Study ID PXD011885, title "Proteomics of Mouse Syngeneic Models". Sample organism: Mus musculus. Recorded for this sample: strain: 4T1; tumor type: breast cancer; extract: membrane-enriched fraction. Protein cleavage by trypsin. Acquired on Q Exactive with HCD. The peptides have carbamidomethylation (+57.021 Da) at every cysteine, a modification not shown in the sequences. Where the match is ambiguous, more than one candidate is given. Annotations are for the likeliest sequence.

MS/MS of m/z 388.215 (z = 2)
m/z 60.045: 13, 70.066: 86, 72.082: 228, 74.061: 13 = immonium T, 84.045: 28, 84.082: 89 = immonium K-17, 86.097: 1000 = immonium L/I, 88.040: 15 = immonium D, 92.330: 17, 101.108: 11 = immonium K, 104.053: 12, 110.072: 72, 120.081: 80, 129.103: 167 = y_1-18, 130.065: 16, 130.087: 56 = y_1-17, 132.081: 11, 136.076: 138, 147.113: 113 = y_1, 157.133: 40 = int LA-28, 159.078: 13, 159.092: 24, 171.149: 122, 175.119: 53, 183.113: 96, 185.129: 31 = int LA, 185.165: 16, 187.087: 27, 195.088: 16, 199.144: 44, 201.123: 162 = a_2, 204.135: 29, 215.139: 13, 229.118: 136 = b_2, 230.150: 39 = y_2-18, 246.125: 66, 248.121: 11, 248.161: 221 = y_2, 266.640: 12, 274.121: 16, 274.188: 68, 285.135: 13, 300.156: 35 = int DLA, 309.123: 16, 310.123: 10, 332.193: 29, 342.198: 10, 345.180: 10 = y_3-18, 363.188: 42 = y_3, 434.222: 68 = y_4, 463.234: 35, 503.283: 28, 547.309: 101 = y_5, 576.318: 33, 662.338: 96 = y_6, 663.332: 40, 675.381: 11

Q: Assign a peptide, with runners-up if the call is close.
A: LDLADTK
Probability: 99%
Next best: none close

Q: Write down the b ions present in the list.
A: b2.

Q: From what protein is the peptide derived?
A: Retinol dehydrogenase 11 (Rdh11, Q9QYF1), residues 96 to 102.

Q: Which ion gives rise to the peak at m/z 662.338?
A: m/z 662.338 = y_6; the last 6 residues (DLADTK), charge 1+.

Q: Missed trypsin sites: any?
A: There are none.